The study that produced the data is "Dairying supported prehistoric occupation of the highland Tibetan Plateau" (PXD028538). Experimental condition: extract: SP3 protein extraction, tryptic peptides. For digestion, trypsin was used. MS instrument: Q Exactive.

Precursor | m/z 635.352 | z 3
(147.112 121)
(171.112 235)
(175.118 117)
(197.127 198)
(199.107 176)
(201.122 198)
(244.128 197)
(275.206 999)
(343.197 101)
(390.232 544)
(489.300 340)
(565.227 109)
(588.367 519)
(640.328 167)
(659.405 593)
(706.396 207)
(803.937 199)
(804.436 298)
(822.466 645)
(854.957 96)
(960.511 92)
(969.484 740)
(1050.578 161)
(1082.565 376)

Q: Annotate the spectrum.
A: 147.112 y1+ | 275.206 y2+ | 390.232 y3+ | 489.300 y4+ | 588.367 y5+ | 659.405 y6+ | 822.466 y7+ | 1050.578 y9+ | 803.937 y15++ | 197.127 b2+ | 640.328 b7+ | 969.484 b10+ | 1082.565 b11+ | 171.112 internal-AV | 199.107 internal-PT | 201.122 internal-SI | 244.128 internal-DK | 343.197 internal-VDK | 804.436 y15++ M+1

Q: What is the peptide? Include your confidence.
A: VPTPTGSITN[+0.9840]LYAVVDKK
Match confidence: 0.95

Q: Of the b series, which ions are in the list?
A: b2, b7, b10 and b11.